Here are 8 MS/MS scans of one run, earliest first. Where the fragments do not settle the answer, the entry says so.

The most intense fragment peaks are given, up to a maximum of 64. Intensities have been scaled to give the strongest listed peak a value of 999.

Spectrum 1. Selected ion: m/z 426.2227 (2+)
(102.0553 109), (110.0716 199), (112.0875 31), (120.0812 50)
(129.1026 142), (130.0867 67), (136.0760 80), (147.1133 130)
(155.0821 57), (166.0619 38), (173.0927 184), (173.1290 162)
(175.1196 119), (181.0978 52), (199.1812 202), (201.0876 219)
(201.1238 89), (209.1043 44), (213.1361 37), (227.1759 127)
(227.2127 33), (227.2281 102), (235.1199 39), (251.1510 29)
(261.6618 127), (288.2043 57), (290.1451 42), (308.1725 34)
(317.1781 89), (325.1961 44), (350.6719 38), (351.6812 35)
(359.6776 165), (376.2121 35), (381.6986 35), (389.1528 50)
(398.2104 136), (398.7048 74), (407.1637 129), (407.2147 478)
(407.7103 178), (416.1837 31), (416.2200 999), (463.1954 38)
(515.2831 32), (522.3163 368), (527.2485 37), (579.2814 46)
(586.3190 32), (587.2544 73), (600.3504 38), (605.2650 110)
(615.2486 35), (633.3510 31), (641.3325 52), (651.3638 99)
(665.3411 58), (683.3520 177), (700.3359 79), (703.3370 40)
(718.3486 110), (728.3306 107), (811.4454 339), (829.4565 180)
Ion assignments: 175.12 = y1, 288.20 = y2, 522.32 = y4, 261.66 = y4++, 651.36 = y5, 201.09 = b2, 633.35 = y5-H2O, 317.18 = y5-H2O++, 381.70 = y6-H2O++, 173.09 = a2, 102.06 = E immonium, 110.07 = H immonium, 112.09 = R-NH3 immonium
Sequence: AEEPHLR
Reliability: low
Alternatives: none in contention

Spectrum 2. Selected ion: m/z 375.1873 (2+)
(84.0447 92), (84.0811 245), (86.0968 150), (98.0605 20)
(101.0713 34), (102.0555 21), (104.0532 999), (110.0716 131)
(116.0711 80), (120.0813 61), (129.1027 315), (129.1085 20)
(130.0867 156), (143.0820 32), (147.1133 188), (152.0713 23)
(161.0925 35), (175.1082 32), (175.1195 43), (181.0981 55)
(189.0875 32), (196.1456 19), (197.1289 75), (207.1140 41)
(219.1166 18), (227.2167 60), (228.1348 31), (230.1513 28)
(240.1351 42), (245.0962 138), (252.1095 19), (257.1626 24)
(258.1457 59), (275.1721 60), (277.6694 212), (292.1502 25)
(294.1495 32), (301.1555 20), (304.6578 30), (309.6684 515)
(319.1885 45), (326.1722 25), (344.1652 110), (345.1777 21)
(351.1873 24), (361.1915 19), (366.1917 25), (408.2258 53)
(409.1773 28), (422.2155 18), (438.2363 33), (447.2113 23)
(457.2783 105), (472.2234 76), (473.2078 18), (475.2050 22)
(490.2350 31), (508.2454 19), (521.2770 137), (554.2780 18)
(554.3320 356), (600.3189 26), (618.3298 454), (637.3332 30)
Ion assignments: no ion series assigned
Sequence: no peptide assigned

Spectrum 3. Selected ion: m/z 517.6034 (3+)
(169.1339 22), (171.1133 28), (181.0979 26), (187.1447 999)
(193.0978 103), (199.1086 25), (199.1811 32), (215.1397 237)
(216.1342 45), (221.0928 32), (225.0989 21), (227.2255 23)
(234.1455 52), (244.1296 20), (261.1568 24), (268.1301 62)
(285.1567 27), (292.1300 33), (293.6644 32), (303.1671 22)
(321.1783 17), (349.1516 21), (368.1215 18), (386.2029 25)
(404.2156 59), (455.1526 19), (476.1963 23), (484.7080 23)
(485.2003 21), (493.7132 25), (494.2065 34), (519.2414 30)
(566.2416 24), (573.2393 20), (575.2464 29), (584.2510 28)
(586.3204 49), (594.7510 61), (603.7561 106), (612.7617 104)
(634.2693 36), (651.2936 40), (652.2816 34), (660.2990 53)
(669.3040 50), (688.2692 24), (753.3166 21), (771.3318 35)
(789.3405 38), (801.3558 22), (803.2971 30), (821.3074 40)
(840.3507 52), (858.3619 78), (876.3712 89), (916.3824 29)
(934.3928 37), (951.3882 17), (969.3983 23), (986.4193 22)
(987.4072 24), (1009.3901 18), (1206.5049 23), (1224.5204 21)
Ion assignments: 261.16 = y2, 586.32 = y5, 293.66 = y5++, 244.13 = y2-NH3
Sequence: NPENRPSVAPVENK
Reliability: very low
Alternatives: none in contention
Probably mixed in: TLIGYQSHDDTSSK, charge 3, m/z 517.92; its peaks: 215.14 = b2, 234.15 = y2, 321.18 = y3, 652.28 = y6, 789.34 = y7, 876.37 = y8, 1224.52 = y11

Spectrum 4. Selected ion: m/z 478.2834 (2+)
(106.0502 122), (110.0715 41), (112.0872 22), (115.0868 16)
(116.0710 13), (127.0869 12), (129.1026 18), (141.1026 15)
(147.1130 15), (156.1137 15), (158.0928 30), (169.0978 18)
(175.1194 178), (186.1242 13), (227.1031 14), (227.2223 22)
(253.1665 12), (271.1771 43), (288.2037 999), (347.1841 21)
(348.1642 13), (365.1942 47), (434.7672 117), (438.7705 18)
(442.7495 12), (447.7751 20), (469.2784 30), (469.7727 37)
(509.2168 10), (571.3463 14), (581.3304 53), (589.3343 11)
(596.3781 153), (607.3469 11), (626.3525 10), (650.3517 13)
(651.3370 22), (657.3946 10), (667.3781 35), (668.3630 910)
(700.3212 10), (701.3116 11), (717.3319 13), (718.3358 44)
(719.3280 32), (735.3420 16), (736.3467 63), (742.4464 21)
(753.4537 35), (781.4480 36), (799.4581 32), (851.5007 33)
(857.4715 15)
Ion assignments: no ion series assigned
Sequence: none found

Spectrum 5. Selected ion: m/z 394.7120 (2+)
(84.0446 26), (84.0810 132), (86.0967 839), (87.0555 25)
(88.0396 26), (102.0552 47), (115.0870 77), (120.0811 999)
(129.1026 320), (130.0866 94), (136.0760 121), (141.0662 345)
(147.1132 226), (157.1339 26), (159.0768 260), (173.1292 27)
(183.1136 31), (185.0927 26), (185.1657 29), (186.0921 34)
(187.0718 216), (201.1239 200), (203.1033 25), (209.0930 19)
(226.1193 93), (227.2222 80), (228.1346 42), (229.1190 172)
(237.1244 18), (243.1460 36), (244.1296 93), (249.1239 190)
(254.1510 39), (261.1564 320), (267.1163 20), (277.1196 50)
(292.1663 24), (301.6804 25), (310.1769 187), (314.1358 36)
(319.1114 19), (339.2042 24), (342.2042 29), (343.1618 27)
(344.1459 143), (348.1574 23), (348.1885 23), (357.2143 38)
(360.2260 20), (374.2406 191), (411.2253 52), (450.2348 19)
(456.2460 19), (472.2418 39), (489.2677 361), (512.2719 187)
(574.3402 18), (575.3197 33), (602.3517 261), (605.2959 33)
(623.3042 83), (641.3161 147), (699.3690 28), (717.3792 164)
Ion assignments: 147.11 = y1, 261.16 = y2, 374.24 = y3, 489.27 = y4, 602.35 = y5, 301.68 = y5++, 717.38 = y6, 187.07 = b2, 129.10 = y1-H2O, 130.09 = y1-NH3, 243.15 = y2-H2O, 244.13 = y2-NH3, 357.21 = y3-NH3, 472.24 = y4-NH3, 699.37 = y6-H2O, 159.08 = a2, 201.12 = int(DI-CO), 228.13 = int(LN), 229.12 = int(DI), 342.20 = int(IDL), 343.16 = int(DLN), 344.15 = int(DID), 456.25 = int(IDLN), 84.08 = K-NH3 immonium, 86.10 = L/I immonium, 87.06 = N immonium, 88.04 = D immonium
Sequence: ADIDLNK
Reliability: high
Alternatives: none in contention
Modified residues: none; Precursor error: +2.4 ppm; Explained intensity: 57%; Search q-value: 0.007; Species: Danio rerio; Residues the ladder does not order: none

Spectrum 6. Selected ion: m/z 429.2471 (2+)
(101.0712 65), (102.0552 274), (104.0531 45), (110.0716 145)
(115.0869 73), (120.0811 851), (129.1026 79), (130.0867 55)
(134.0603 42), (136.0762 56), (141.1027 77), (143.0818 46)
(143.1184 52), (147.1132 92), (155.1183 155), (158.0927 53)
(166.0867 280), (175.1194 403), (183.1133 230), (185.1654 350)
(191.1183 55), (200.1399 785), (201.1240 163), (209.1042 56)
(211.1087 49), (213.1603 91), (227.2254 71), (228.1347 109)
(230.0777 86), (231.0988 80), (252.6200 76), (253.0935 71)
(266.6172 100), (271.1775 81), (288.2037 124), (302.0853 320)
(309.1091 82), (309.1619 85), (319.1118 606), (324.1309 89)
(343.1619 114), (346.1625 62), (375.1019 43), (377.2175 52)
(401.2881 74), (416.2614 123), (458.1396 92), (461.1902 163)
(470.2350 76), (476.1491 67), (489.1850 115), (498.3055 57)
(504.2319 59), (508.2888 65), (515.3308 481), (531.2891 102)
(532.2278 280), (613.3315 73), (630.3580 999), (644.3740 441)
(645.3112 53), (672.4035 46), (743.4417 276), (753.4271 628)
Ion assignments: 175.12 = y1, 288.20 = y2, 401.29 = y3, 515.33 = y4, 630.36 = y5, 743.44 = y6, 228.13 = b2, 343.16 = b3, 158.09 = y1-NH3, 271.18 = y2-NH3, 498.31 = y4-NH3, 613.33 = y5-NH3, 211.11 = b2-NH3, 200.14 = a2
Sequence: NLDNLLR
Reliability: very high
Alternatives: none in contention
Modified residues: none; Precursor error: +3.5 ppm; Explained intensity: 33%; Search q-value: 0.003; Residues the ladder does not order: none

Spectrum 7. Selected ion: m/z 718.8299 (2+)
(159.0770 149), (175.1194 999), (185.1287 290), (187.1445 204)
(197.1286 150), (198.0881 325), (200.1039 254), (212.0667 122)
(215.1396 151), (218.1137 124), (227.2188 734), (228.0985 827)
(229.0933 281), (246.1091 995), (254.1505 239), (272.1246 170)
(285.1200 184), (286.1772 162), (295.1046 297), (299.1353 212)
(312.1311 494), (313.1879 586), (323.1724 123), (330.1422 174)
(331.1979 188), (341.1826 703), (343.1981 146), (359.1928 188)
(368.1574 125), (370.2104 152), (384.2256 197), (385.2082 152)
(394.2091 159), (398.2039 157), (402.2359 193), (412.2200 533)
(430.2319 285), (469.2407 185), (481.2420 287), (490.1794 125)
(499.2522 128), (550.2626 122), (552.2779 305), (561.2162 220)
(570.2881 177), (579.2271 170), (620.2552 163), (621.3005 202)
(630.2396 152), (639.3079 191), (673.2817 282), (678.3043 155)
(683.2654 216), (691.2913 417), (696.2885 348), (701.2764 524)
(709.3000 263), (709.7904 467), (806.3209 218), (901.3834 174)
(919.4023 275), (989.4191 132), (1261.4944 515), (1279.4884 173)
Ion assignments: no ion series assigned
Sequence: unknown

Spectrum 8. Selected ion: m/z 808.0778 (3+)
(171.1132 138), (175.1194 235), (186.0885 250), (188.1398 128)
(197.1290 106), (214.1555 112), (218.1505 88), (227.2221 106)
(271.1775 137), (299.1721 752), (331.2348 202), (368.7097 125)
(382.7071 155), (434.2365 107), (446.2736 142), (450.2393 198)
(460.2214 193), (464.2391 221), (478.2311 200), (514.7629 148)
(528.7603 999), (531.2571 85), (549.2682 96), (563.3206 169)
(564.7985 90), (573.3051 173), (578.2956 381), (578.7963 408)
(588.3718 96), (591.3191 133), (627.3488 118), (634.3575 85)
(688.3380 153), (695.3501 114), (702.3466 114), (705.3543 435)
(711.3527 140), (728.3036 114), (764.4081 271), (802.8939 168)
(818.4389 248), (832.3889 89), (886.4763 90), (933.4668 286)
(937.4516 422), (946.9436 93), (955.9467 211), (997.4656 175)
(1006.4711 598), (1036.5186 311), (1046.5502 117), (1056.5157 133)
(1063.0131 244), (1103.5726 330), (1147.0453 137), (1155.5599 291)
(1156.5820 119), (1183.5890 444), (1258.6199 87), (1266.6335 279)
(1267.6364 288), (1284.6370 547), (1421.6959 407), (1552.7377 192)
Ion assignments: no ion series assigned
Sequence: not identified
Some peaks fit a peptide that may have been co-isolated: IGQITTEQMHTFVQNNFTSAR, charge 3, m/z 808.40; its peaks: 171.11 = b2, 175.12 = y1, 299.17 = b3, 434.24 = y4, 695.35 = y6, 937.45 = y8, 1036.52 = y9, 1183.59 = y10, 1284.64 = y11, 1421.70 = y12, 1552.74 = y13

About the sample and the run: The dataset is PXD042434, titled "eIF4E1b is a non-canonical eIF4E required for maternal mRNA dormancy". The sample was obtained from Danio rerio. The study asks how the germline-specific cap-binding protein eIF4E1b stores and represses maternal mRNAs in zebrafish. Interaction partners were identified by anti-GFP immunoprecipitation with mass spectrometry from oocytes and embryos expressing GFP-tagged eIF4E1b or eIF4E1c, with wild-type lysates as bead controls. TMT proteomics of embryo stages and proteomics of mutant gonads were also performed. The protease here was trypsin. Precursors were fragmented using HCD.